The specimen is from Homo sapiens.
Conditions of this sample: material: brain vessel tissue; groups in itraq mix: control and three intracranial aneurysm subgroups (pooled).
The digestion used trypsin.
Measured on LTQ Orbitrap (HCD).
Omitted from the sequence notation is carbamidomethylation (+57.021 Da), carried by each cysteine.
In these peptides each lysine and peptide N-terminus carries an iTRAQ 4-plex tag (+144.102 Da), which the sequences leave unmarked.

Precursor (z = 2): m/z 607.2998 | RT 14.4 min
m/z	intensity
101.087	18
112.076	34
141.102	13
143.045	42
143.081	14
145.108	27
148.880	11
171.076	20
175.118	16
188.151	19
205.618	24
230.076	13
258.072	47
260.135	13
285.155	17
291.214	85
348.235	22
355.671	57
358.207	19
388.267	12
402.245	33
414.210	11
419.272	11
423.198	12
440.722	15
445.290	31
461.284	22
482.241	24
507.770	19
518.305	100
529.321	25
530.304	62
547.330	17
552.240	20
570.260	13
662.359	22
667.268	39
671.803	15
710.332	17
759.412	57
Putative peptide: DYEDQQK
Posterior probability: 99%
Molecular formula: C46[13C]6H80N12[15N]2O19; Calculated mass: 1212.5866 Da; Explained intensity: 34%; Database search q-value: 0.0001; From protein: Fibrinogen alpha chain (FGA, P02671); Residues the ladder does not order: none
Ions assigned: cleaved tag (145.11); b1 (260.14); y1 (291.21); y2-NH3 (402.25); y2 (419.27); b2 (423.20); y3-H2O (529.32); y3-NH3 (530.30); y3 (547.33); b3 (552.24); y4 (662.36); b4 (667.27)